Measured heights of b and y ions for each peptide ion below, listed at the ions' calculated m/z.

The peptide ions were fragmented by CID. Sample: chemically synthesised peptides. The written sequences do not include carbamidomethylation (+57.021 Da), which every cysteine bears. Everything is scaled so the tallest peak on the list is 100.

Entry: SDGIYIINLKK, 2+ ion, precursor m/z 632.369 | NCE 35
203.066 = 4 b2, 260.088 = 16 b3, 275.208 = 2 y2, 364.755 = 1 y6²⁺, 373.172 = 9 b4, 388.292 = 3 y3, 446.287 = 14 y7²⁺, 502.335 = 24 y4, 531.340 = 65 y9²⁺, 536.235 = 9 b5
559.316 = 1 b10²⁺, 588.853 = 7 y10²⁺, 615.419 = 46 y5, 649.319 = 6 b6, 728.503 = 36 y6, 762.403 = 4 b7, 876.446 = 2 b8, 891.566 = 100 y7, 989.530 = 4 b9, 1004.650 = 2 y8
1061.672 = 5 y9, 1117.625 = 3 b10

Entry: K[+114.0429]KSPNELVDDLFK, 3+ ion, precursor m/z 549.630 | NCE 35
261.650 = 1 y4²⁺, 278.166 = 2 b4²⁺, 294.181 = 3 y2, 335.188 = 8 b5²⁺, 368.697 = 6 y6²⁺, 371.240 = 9 b2, 399.709 = 25 b6²⁺, 407.265 = 8 y3, 425.239 = 12 y7²⁺, 456.251 = 56 b7²⁺
458.272 = 10 b3, 505.785 = 44 b8²⁺, 522.292 = 15 y4, 555.325 = 2 b4, 563.299 = 4 b9²⁺, 595.309 = 3 y10²⁺, 620.812 = 5 b10²⁺, 637.319 = 60 y5, 638.825 = 19 y11²⁺, 669.368 = 8 b5
677.354 = 4 b11²⁺, 702.872 = 3 y12²⁺, 736.388 = 100 y6, 750.888 = 7 b12²⁺, 798.410 = 10 b6, 849.472 = 25 y7, 911.495 = 3 b7, 978.514 = 5 y8

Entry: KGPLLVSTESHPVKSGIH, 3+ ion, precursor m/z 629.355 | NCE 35
269.161 = 1 y2, 326.182 = 2 y3, 369.219 = 13 y7²⁺, 396.261 = 2 b4, 413.214 = 8 y4, 437.748 = 4 y8²⁺, 463.271 = 3 b9²⁺, 481.264 = 26 y9²⁺, 509.345 = 9 b5, 541.309 = 7 y5
545.786 = 1 y10²⁺, 575.317 = 31 b11²⁺, 596.309 = 8 y11²⁺, 608.413 = 13 b6, 623.843 = 14 b12²⁺, 640.378 = 11 y6, 673.377 = 9 b13²⁺, 689.360 = 26 y13²⁺, 695.445 = 2 b7, 737.430 = 100 y7
745.902 = 22 y14²⁺, 796.493 = 3 b8, 802.444 = 10 y15²⁺, 809.452 = 7 b16²⁺, 850.970 = 19 y16²⁺, 865.994 = 79 b17²⁺, 879.481 = 83 y17²⁺, 925.535 = 24 b9, 961.521 = 3 y9, 1012.567 = 19 b10
1090.564 = 2 y10, 1149.626 = 10 b11, 1191.612 = 1 y11, 1278.644 = 2 y12, 1345.747 = 1 b13